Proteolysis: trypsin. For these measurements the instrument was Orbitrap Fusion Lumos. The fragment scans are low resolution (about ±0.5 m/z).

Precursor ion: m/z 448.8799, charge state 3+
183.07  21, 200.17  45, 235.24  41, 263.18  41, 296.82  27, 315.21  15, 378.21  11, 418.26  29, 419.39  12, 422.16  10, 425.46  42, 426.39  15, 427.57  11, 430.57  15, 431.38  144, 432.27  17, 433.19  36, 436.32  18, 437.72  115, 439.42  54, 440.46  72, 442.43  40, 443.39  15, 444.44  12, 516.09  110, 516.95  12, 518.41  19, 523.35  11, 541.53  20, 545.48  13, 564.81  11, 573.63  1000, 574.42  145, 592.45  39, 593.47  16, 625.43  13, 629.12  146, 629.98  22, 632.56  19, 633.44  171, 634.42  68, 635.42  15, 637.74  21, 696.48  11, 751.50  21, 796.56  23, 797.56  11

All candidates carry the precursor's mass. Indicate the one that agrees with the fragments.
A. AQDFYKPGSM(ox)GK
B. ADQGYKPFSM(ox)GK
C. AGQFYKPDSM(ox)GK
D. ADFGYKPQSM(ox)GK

The answer is A, AQDFYKPGSM(ox)GK.

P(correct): 98%
Peaks accounted for: 183.07 -> b2-NH3, 200.17 -> b2, 296.82 -> y6(2+), 442.43 -> y8(2+), 516.09 -> y9(2+), 573.63 -> y10(2+), 592.45 -> y6, 593.47 -> y6 M+1